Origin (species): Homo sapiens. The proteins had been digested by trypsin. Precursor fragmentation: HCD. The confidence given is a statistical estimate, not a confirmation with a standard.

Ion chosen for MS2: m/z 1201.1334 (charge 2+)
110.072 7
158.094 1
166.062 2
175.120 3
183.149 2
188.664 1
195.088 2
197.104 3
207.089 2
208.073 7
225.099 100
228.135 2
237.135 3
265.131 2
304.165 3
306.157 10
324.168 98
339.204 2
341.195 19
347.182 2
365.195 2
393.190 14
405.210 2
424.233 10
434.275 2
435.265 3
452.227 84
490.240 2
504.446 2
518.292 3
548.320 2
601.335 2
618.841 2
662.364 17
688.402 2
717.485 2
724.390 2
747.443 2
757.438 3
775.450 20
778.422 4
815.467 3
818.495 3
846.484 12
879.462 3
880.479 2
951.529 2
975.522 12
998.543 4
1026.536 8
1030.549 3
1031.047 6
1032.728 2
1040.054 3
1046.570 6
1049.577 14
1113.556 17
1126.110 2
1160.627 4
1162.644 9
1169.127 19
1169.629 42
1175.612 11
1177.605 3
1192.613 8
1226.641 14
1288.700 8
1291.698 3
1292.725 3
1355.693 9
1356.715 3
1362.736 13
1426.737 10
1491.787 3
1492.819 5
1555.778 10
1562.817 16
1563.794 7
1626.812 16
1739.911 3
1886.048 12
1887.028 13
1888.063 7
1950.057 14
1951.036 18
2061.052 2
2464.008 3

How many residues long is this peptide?
The peptide has 21 residues.

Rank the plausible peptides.
SHVQPLLAEAEISFTLM(+15.99)LTER
Confidence in the match: confident, 99%
Alternatives: none in contention

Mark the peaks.
175.120 y1
304.165 y2
405.210 y3
518.292 y4
778.422 y6
879.462 y7
1026.536 y8
1113.556 y9
1226.641 y10
1355.693 y11
1426.737 y12
1555.778 y13
1626.812 y14
1739.911 y15
1950.057 y17
225.099 b2
324.168 b3
452.227 b4
662.364 b6
775.450 b7
846.484 b8
975.522 b9
1046.570 b10
1175.612 b11
1288.700 b12
158.094 y1-17
601.335 y5-64
815.467 y7-64
1162.644 y10-64
1291.698 y11-64
1362.736 y12-64
1562.817 y14-64
2061.052 y18-17
1030.549 y18-18^2
1031.047 y18-17^2
207.089 b2-18
306.157 b3-18
757.438 b7-18
197.104 a2
424.233 a4
818.495 a8
1169.127 precursor-64^2
1192.613 precursor-17^2
228.135 VQ internal
237.135 HV internal
339.204 QPL internal
365.195 HVQ internal
110.072 imm. H
1169.629 precursor-64^2 isotope

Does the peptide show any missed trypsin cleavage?
None present.

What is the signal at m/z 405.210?
The m/z 405.210 peak is y3, meaning the last 3 residues (TER), charge 1+.

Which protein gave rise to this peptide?
Sphingosine kinase 1 (SPHK1, Q9NYA1), residues 36 to 56.